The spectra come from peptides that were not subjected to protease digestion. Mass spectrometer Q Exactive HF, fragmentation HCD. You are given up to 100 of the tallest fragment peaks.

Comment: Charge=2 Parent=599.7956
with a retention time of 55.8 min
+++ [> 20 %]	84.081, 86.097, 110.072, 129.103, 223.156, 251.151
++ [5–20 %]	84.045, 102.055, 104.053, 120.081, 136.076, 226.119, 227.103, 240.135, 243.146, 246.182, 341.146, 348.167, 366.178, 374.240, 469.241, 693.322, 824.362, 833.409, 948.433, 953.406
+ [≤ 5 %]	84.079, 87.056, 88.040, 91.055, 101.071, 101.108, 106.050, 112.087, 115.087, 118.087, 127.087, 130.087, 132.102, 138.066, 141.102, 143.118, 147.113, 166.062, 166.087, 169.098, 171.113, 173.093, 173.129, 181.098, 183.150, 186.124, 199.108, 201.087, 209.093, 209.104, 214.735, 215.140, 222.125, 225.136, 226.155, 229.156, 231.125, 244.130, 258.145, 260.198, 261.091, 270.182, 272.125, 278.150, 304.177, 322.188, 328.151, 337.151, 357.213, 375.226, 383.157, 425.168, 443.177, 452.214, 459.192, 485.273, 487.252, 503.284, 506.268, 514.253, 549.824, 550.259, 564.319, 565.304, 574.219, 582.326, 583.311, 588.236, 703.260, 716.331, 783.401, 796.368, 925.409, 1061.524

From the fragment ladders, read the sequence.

A neutral mass of 1197.577 Da follows from the precursor at m/z 599.7956 with charge 2+.

y series, reading in from the C-terminus, initial value water plus a proton (19.018):
y1 118.087: +99.069 = V
y2 246.182: +128.095 = K
y3 375.226: +129.044 = E
y4 506.268: +131.042 = M
y? 833.409: +327.141 = an unassigned stretch
y? 948.433: +115.024 = D
y? 1061.524: +113.091 = L/I
Gap from the last y ion to MH+: 137.06 = H

b ladder from the N-terminus, baseline proton = 1.007:
b2 251.151: +250.144 = a mass that would fit H + L/I
b3 366.178: +115.027 = D
b? 693.322: +327.144 = an unassigned stretch
b? 824.362: +131.040 = M
b? 953.406: +129.044 = E
Going from the last b ion to the whole peptide (MH+ minus water): 227.17 = a mass that would fit K + V

Sequence with mass gaps: HLD[327.144]MEKV. Each L may be isoleucine.

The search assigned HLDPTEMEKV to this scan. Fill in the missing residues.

327.144 Da is PTE, whose residues add up to 327.143.
The whole peptide comes to 1197.570 Da, against 1197.577 measured.

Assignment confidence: 99%
Assigned peaks: 110.07 = Imm-H; 84.08 = Imm-K-NH3; 251.15 = b2; 86.10 = Imm-L/I; 223.16 = a2; 366.18 = b3; 246.18 = y2; 84.05 = Imm-E-H2O; 953.41 = b8; 348.17 = b3-H2O; 833.41 = y7; 693.32 = b6; 102.06 = Imm-E; 104.05 = Imm-M; 824.36 = b7; 948.43 = y8; 357.21 = y3-H2O; 443.18 = DPTE internal; 588.24 = PTEME internal; 506.27 = y4; 925.41 = a8; 229.16 = y2-NH3; 459.19 = PTEM internal; 328.15 = PTE internal; 1061.52 = y9; 375.23 = y3; 88.04 = Imm-D; 716.33 = PTEMEK internal; 101.11 = Imm-K; 118.09 = y1; 796.37 = a7